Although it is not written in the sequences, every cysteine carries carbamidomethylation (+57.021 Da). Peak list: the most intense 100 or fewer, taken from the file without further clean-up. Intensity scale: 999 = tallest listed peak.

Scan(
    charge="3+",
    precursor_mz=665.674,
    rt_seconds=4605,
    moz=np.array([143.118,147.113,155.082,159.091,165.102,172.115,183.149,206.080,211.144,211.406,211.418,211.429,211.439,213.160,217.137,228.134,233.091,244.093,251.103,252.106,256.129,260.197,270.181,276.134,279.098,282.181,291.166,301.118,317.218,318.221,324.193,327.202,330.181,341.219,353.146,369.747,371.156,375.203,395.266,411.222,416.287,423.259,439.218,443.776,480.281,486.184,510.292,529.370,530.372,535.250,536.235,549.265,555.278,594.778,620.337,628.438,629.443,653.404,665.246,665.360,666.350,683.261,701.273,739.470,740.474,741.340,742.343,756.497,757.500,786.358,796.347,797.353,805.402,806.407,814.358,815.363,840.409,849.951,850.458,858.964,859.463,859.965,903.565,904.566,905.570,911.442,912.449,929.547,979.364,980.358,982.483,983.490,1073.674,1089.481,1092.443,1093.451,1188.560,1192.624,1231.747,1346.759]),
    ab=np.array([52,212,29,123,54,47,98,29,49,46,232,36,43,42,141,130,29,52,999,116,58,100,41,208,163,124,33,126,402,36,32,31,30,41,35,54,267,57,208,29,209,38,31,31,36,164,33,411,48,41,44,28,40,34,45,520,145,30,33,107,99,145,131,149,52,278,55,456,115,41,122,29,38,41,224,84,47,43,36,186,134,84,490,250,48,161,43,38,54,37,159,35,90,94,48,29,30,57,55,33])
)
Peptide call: DYPGTDN(+0.98)GTGLFQVLVGLK (confidence 0.95)
Mods: deamidation on N7; Theoretical neutral mass: 1993.9997 Da; Matched intensity: 62%; Bonds covered: 13 of 18; Protein: Phosphoribulokinase (prk, P37101); Protein's organism: Synechocystis sp.; Measured neutral mass: 1994.000 Da
Annotated peaks: 147.113 y1, 155.082 internal PG, 213.160 internal VL, 228.134 internal QV, 251.103 a2, 252.106 a2 M+1, 256.129 internal PGT, 260.197 y2, 270.181 internal LVG, 276.134 internal FQ, 279.098 b2, 317.218 y3, 318.221 y3 M+1, 341.219 internal QVL, 371.156 internal PGTD, 375.203 internal FQV, 416.287 y4, 443.776 y8-NH3^2, 486.184 internal PGTDN(+0.98), 529.370 y5, 530.372 y5 M+1, 628.438 y6, 629.443 y6 M+1, 739.470 y7-NH3, 740.474 y7-NH3 M+1, 756.497 y7, 757.500 y7 M+1, 849.951 y17-H2O^2, 850.458 y17-H2O^2 M+1, 858.964 y17^2, 859.463 y17^2 M+1, 859.965 y17^2 M+2, 903.565 y8, 904.566 y8 M+1, 905.570 y8 M+2, 979.364 b10, 980.358 b10 M+1, 1073.674 y10, 1092.443 b11, 1093.451 b11 M+1, 1231.747 y12, 1346.759 y13

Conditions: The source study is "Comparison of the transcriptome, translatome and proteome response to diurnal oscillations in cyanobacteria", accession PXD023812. This sample is of Synechocystis sp. PCC 6803 substr. GT-I origin. Experimental condition: strain: PCC 6803 substrain GT-I; material: cells; medium: BG-11; setting: turbidostat photobioreactor, artificial day-night light regime, 7% CO2. The proteins underwent trypsin digestion. Fragmentation by HCD; spectra measured on Q Exactive HF.